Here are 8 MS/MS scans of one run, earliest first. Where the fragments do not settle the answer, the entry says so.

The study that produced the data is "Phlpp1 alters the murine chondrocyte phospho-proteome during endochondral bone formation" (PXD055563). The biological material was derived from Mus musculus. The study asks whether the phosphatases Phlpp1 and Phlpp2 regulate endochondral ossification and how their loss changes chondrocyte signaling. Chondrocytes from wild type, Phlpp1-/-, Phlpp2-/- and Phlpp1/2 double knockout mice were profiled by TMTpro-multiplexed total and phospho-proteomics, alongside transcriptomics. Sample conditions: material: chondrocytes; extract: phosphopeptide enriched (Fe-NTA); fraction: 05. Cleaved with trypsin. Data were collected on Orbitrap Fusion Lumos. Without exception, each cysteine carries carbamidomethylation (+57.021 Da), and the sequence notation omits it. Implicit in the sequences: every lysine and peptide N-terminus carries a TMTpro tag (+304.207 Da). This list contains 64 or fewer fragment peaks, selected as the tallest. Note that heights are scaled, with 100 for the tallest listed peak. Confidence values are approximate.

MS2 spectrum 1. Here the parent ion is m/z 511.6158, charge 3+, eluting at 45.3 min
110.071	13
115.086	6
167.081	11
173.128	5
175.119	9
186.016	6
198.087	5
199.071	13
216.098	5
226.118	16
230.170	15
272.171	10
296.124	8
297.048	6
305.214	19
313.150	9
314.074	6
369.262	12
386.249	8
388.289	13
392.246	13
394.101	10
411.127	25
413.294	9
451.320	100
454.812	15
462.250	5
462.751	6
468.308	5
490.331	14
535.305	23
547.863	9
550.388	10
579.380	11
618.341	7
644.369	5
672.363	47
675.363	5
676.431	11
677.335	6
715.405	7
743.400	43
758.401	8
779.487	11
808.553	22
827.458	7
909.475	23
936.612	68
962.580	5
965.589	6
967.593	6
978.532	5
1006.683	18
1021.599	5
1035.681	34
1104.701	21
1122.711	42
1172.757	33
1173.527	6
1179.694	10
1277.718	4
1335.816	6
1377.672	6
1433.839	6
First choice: KAQVSPQS(+79.97)
Estimated probability: 0.99
PTMs: phosphorylation on S8
Formula: C51[13C]14H112N13[15N]4O22P
Organism: Mus musculus
Assigned peaks:
  186.02 y1
  216.10 y2-H3PO4
  297.05 y2-NH3
  305.21 cleaved tag
  313.15 y3-H3PO4
  314.07 y2
  369.26 b1++
  394.10 y3-NH3
  411.13 y3
  808.55 b2
  936.61 b3
  1035.68 b4
  1104.70 b5-H2O
  1122.71 b5

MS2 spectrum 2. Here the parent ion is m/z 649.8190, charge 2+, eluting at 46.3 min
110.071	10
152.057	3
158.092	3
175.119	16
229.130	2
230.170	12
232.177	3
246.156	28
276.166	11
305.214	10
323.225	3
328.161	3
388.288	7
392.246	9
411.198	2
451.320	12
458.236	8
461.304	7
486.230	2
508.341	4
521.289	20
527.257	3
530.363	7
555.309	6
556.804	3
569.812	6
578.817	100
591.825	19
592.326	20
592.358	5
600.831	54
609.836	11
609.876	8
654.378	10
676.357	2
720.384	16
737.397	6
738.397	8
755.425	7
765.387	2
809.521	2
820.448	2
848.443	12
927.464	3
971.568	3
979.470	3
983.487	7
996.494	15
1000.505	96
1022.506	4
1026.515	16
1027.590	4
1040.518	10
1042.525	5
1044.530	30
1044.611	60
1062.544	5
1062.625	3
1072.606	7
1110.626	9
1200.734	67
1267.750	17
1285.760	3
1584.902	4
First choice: SYVTTS(+79.97)TR
Estimated probability: 0.60
Other candidates: SYVTT(+79.97)STR 0.30; something unlisted 0.10
Organism: Mus musculus
Assigned peaks (first sequence):
  158.09 y1-NH3
  175.12 y1
  276.17 y2
  305.21 cleaved tag
  392.25 b1
  555.31 b2
  600.83 p-H3PO4++
  654.38 b3
  755.43 b4

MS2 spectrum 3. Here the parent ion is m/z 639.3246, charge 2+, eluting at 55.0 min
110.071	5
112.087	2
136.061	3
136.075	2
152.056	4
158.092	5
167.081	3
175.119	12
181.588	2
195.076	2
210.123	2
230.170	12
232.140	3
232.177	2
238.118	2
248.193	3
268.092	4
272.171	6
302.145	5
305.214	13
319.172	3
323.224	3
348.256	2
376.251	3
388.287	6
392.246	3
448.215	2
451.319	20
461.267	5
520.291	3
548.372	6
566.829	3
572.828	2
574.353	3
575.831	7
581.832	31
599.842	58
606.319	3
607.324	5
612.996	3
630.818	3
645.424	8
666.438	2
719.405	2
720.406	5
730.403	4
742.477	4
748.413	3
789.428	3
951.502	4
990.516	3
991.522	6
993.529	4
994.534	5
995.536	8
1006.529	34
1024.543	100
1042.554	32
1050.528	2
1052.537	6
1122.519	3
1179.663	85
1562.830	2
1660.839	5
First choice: SS(+79.97)ISSISGR
Estimated probability: 0.85
Other candidates: something unlisted 0.15
PTMs: phosphorylation on S2
Formula: C43[13C]7H90N13[15N]2O21P
Organism: Mus musculus
Assigned peaks:
  112.09 R-NH3 immonium
  158.09 y1-NH3
  175.12 y1
  232.14 y2
  302.15 y3-NH3
  305.21 cleaved tag
  319.17 y3
  392.25 b1
  461.27 b2-H3PO4
  574.35 b3-H3PO4
  606.32 y6
  719.41 y7
  748.41 b5-H3PO4

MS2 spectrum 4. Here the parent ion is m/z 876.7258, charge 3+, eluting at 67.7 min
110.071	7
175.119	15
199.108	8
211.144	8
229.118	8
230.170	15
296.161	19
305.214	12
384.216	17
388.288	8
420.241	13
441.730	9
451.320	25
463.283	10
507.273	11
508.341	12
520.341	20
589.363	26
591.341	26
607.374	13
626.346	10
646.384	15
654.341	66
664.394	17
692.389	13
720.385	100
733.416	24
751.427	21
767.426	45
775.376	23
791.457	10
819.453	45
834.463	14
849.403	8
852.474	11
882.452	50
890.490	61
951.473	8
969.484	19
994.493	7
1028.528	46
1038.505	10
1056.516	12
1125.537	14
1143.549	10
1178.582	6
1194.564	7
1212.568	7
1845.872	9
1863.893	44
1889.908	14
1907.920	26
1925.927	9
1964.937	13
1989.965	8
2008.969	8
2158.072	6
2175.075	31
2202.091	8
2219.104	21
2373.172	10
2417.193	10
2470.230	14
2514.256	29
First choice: DSFIDSSSSSSNCTSGSS(+79.97)K
Estimated probability: 0.95
PTMs: phosphorylation on S18
Formula: C90[13C]14H169N24[15N]4O46PS
Organism: Mus musculus
Assigned peaks:
  305.21 cleaved tag
  420.24 b1
  451.32 y1
  507.27 b2
  520.34 y2-H3PO4
  607.37 y3-H3PO4
  626.35 a3
  654.34 b3
  664.39 y4-H3PO4
  751.43 y5-H3PO4
  767.43 b4
  849.40 y5
  852.47 y6-H3PO4
  882.45 b5
  951.47 b6-H2O
  969.48 b6
  1028.53 a7
  1038.51 b7-H2O
  1056.52 b7
  1125.54 b8-H2O
  1143.55 b8
  1212.57 b9-H2O

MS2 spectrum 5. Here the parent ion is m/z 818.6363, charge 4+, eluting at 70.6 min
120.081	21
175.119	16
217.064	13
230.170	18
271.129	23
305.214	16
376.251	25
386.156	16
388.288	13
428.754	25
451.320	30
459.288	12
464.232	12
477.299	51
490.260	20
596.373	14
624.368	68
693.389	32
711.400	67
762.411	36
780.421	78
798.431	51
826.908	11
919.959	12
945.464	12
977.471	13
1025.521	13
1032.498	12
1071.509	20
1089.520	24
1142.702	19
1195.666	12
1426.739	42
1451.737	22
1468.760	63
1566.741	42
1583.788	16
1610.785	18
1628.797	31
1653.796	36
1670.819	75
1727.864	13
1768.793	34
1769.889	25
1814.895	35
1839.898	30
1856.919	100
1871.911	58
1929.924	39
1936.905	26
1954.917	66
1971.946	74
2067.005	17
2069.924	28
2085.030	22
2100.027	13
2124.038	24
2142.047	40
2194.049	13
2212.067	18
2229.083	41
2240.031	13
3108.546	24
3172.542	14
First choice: ATFSSM(+15.99)SGLDSVSDSGEGRGS(+79.97)PLREVSR
Estimated probability: 0.90
Other candidates: ATFSSM(+15.99)SGLDSVSDS(+79.97)GEGRGSPLREVSR 0.05
PTMs: oxidation on M6 and phosphorylation on S21
Formula: C124[13C]7H217N38[15N]2O53PS
Organism: Mus musculus
Assigned peaks (first sequence):
  120.08 F immonium
  175.12 y1
  305.21 cleaved tag
  376.25 b1
  428.75 y7++
  459.29 b2-H2O
  477.30 b2
  490.26 y4
  596.37 a3
  624.37 b3
  693.39 b4-H2O
  711.40 b4
  780.42 b5-H2O
  798.43 b5
  945.46 b6
  1025.52 b8-CH4SO
  1032.50 b7
  1071.51 b8-H2O
  1089.52 b8
  1195.67 y11-H3PO4
  1468.76 y14-H3PO4
  1566.74 y14
  1583.79 y15-H3PO4
  1670.82 y16-H3PO4
  1768.79 y16
  1769.89 y17-H3PO4
  1856.92 y18-H3PO4
  1971.95 y19-H3PO4
  2069.92 y19
  2085.03 y20-H3PO4
  2142.05 y21-H3PO4
  2229.08 y22-H3PO4
  2240.03 y21

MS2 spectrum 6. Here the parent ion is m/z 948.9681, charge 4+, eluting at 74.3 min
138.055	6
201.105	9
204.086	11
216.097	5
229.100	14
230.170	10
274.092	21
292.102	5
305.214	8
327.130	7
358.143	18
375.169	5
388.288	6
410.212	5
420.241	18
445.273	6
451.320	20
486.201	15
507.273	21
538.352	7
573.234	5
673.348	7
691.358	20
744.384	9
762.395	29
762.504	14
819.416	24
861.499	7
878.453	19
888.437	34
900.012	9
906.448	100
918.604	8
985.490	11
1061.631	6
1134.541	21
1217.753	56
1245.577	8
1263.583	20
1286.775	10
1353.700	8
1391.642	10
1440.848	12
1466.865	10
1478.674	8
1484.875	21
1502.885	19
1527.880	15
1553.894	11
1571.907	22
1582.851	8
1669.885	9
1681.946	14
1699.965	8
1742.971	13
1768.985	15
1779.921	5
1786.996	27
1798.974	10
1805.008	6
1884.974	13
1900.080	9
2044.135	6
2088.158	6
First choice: DSPSAGSPMEQSESTLSQSPTS(+79.97)PTTRPTLK
Estimated probability: 0.85
Other candidates: DSPSAGSPMEQSESTLSQS(+79.97)PTSPTTRPTLK 0.10
PTMs: phosphorylation on S22
Formula: C143[13C]14H261N38[15N]4O61PS
Organism: Mus musculus
Assigned peaks (first sequence):
  201.11 internal-PM-CO
  216.10 internal-QS
  229.10 internal-PM
  305.21 cleaved tag
  358.14 internal-PME
  420.24 b1
  451.32 y1
  486.20 internal-PMEQ
  507.27 b2
  573.23 internal-PMEQS
  673.35 b4-H2O
  691.36 b4
  744.38 b5-H2O
  762.40 b5
  762.50 y4
  819.42 b6
  878.45 a7
  888.44 b7-H2O
  906.45 b7
  918.60 y5
  985.49 b8-H2O
  1134.54 b9
  1217.75 y8
  1245.58 b10-H2O
  1263.58 b10
  1286.78 y9-H3PO4
  1391.64 b11
  1478.67 b12
  1484.88 y11-H3PO4
  1571.91 y12-H3PO4
  1582.85 y11
  1669.89 y12
  1699.97 y13-H3PO4
  1779.92 y13-H2O
  1787.00 y14-H3PO4
  1884.97 y14
  1900.08 y15-H3PO4
  2088.16 y17-H3PO4

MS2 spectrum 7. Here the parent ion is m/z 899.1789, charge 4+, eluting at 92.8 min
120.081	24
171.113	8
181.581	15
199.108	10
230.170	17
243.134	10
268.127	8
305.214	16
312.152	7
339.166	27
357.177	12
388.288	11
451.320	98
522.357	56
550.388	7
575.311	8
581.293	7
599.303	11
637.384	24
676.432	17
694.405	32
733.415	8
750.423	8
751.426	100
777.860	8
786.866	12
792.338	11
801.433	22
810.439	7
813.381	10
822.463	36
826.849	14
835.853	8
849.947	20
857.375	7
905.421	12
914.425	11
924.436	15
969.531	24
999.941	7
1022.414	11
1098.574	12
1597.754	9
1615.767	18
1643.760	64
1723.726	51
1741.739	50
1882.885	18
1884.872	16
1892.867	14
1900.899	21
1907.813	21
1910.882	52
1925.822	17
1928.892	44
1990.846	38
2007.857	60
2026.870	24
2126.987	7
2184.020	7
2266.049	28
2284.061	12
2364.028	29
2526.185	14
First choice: SNS(+79.97)FSDEREFSAPSTPTGTLEFAGGDAK
Estimated probability: 0.65
Other candidates: S(+79.97)NSFSDEREFSAPSTPTGTLEFAGGDAK 0.25; SNSFS(+79.97)DEREFSAPSTPTGTLEFAGGDAK 0.10
Organism: Mus musculus
Assigned peaks (first sequence):
  120.08 F immonium
  171.11 internal-TP-CO
  199.11 internal-TP
  243.13 internal-LE
  305.21 cleaved tag
  357.18 internal-APST
  451.32 y1
  522.36 y2
  575.31 b3-H3PO4
  599.30 internal-PTGTLE
  637.38 y3
  694.41 y4
  733.42 y5-H2O
  751.43 y5
  786.87 b11-H3PO4++
  792.34 b10++
  822.46 y6
  826.85 b11-H2O++
  835.85 b11++
  914.43 b14-H3PO4++
  924.44 b6-H3PO4
  969.53 y7
  1022.41 b6
  1098.57 y8
  1643.76 b12-H3PO4
  1723.73 b12-H2O
  1741.74 b12
  1907.81 b14-H2O
  1925.82 b14
  1928.89 b15-H3PO4
  2026.87 b15
  2126.99 b17-H3PO4
  2184.02 b18-H3PO4

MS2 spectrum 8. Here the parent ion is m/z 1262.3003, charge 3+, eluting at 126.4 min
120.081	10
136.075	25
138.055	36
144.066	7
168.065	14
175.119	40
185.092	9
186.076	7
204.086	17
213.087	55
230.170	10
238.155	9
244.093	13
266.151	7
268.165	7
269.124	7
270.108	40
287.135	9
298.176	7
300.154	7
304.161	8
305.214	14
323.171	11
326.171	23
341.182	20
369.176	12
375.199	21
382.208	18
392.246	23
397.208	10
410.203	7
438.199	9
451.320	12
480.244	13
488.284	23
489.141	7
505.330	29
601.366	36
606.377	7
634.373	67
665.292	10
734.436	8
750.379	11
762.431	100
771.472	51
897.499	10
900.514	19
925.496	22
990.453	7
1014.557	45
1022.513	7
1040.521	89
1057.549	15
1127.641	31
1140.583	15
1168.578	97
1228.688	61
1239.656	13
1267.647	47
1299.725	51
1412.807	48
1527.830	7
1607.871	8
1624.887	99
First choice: SLEQYDQVPDGVS(+79.97)GTSLPDLATLNEGILLAER
Estimated probability: 0.45
Other candidates: SLEQYDQVPDGVSGTS(+79.97)LPDLATLNEGILLAER 0.35; SLEQYDQVPDGVSGT(+79.97)SLPDLATLNEGILLAER 0.20
Organism: Mus musculus
Assigned peaks (first sequence):
  136.08 Y immonium
  175.12 y1
  185.09 internal-PD-CO
  213.09 internal-PD
  244.09 internal-DQ
  270.11 internal-PDG
  287.14 y2-NH3
  298.18 internal-SLP
  300.15 internal-DLA
  304.16 y2
  305.21 cleaved tag
  326.17 internal-LPD
  369.18 internal-VPDG
  375.20 y3
  392.25 b1
  397.21 internal-PDLA
  488.28 y4
  505.33 b2
  601.37 y5
  606.38 a3
  634.37 b3
  734.44 a4
  762.43 b4
  771.47 y7
  897.50 a5
  900.51 y8
  925.50 b5
  1014.56 y9
  1022.51 b6-H2O
  1040.52 b6
  1127.64 y10
  1140.58 a7
  1168.58 b7
  1228.69 y11
  1239.66 a8
  1267.65 b8
  1299.73 y12
  1412.81 y13
  1527.83 y14
  1607.87 y15-NH3
  1624.89 y15